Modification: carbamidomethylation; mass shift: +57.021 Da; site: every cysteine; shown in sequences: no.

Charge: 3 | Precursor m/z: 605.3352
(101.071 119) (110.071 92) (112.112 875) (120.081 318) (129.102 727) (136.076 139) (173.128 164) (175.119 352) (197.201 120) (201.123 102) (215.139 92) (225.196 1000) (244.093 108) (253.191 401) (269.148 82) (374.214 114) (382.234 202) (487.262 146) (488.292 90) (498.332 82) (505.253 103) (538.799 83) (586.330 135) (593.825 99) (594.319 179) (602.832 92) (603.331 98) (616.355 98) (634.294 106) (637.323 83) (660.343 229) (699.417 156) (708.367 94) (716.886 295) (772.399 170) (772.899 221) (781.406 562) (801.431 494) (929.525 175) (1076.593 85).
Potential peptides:
#1 (+26)-ILELDQFKGQQGQKR [0.80]
Neutral mass: 1812.984 Da
Fragment matches:
225.196  a2
112.112  a1
781.406  y13(2+)
801.431  y7
253.191  b2
175.119  y1
120.081  Imm-F
716.886  y12(2+)
660.343  y11(2+)
772.899  y13-NH3(2+)
382.234  b3
594.319  y10-NH3(2+)
929.525  y8
772.399  y13-H2O(2+)
101.071  Imm-Q
244.093  int. DQ
616.355  y5
603.331  y10(2+) M+1
708.367  y12-NH3(2+)
602.832  y10(2+)
488.292  y4
1076.593  y9
538.799  y9(2+)

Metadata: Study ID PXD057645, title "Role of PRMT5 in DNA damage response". Species sampled: Homo sapiens. Protein cleavage by trypsin. Data were collected with HCD fragmentation on Orbitrap Exploris 240.